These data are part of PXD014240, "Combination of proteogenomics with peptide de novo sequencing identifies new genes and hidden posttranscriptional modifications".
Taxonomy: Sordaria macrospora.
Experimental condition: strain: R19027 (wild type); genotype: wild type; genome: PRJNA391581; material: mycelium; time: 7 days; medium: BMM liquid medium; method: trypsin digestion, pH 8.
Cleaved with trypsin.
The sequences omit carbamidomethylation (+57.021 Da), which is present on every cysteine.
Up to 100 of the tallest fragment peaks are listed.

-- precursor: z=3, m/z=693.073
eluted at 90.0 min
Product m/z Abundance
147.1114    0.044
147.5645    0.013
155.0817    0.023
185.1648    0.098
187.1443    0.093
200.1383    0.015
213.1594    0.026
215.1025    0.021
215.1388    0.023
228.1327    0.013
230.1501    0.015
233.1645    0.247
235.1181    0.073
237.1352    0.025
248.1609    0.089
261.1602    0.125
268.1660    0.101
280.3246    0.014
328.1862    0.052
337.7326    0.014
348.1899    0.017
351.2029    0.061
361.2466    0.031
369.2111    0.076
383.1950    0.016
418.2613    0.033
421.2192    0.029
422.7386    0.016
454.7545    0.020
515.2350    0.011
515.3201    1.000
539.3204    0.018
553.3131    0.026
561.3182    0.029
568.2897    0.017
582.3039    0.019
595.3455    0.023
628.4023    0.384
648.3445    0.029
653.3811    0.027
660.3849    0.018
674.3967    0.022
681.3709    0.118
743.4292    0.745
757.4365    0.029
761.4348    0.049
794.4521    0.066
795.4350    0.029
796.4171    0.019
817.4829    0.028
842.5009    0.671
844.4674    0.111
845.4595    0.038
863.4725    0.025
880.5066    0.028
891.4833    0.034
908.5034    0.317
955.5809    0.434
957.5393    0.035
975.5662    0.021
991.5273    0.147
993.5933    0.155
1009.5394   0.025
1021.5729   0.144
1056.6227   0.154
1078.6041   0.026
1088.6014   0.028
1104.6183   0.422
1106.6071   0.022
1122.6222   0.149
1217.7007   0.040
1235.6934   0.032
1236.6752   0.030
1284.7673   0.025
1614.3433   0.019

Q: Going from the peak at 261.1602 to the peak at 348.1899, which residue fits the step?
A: The step is 87.0297; serine (S) has residue mass 87.0320 and matches it.

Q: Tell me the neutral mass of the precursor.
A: 2076.197 Da, from (m/z − 1.00728) × 3.

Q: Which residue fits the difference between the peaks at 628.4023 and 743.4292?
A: The separation is 115.0269, consistent with aspartate (D) at residue mass 115.0269.

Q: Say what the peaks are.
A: 147.1114 -> y(1) | 248.1609 -> y(2) | 361.2466 -> y(3) | 418.2613 -> y(4) | 515.3201 -> y(5) | 628.4023 -> y(6) | 743.4292 -> y(7) | 842.5009 -> y(8) | 955.5809 -> y(9) | 1056.6227 -> y(10) | 261.1602 -> b(2) | 348.1899 -> b(3) | 582.3039 -> b(5) | 681.3709 -> b(6) | 794.4521 -> b(7) | 908.5034 -> b(8) | 454.7545 -> b(8)++ | 1021.5729 -> b(9) | 1122.6222 -> b(10) | 1235.6934 -> b(11) | 230.1501 -> y(2)-H2O | 891.4833 -> b(8)-NH3 | 1104.6183 -> b(10)-H2O | 553.3131 -> b(10)-NH3++ | 1217.7007 -> b(11)-H2O | 957.5393 -> b(18)-NH3++ | 233.1645 -> a(2) | 653.3811 -> a(6) | 880.5066 -> a(8) | 993.5933 -> a(9) | 155.0817 -> int(PG) | 185.1648 -> int(VL-CO) | 187.1443 -> int(LT-CO) | 200.1383 -> int(LN-CO) | 213.1594 -> int(VL) | 215.1025 -> int(VD) | 215.1388 -> int(LT) | 228.1327 -> int(LN) | 235.1181 -> int(PH) | 237.1352 -> int(HV) | 268.1660 -> int(LPG) | 328.1862 -> int(LVD) | 369.2111 -> int(PGLT) | 383.1950 -> int(DLPG) | 421.2192 -> int(SPHV) | 674.3967 -> int(PHVLNL)

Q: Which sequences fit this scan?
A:
1. IFSPHVLNLTLVDLPGLTK (99%)